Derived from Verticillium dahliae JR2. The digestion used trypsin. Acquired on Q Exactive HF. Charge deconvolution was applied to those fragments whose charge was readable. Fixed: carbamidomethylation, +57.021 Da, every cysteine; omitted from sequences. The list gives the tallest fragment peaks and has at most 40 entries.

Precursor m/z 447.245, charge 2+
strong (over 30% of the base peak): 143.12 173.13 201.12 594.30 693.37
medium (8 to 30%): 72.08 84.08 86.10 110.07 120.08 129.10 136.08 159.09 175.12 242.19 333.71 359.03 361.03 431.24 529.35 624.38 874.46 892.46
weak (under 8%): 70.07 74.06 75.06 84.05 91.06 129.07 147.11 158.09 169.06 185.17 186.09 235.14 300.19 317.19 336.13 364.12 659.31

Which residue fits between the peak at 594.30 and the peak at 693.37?
The step is 99.07; valine (V) has residue mass 99.07 and matches it.

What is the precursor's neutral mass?
It is 892.475 Da, since (m/z − 1.00728) × 2 gives that value.

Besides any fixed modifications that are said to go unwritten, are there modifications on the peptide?
The answer is no.

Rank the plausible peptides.
SLVYNAAR (99%)

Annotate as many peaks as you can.
y1 (175.12), y3 (317.19), y4 (431.24), y5 (594.30), y6 (693.37), b2 (201.12), b3 (300.19), y1-NH3 (158.09), a2 (173.13), int. NA (186.09), immonium V (72.08), immonium L/I (86.10), immonium Y (136.08)

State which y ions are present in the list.
y1, y3, y4, y5 and y6.

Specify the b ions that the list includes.
b2 and b3.